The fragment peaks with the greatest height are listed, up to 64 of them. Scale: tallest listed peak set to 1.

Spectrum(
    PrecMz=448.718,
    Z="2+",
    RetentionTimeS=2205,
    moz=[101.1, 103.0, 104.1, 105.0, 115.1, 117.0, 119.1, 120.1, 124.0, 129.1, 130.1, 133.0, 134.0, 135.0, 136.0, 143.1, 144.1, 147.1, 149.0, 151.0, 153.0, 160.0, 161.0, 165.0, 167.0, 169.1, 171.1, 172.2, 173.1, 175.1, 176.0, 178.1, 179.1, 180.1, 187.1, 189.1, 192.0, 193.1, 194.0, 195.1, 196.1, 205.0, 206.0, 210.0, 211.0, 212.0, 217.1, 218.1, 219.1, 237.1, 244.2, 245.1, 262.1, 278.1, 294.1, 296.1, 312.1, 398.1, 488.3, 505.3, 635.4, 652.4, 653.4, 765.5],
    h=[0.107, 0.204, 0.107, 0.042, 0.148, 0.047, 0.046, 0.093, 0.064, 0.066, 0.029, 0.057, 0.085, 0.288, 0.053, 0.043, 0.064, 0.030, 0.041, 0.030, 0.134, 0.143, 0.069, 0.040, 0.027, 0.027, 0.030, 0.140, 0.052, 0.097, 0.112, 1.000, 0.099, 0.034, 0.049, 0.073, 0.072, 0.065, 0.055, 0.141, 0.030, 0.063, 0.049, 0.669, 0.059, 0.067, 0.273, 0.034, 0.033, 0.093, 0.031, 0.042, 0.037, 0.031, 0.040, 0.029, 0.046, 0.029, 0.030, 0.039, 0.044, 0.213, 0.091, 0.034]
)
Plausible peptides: {"MIFNSER": "low, 50%", "none of these": "low, 50%"}
Peak assignments: [(120.1, "immonium F"), (175.1, "y1"), (217.1, "a2"), (245.1, "b2"), (505.3, "y4"), (635.4, "y5-NH3"), (652.4, "y5"), (653.4, "y5 isotope"), (765.5, "y6")]

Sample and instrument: Protease used: trypsin. Fragmentation | HCD. Fragment m/z values are accurate only to about 0.5.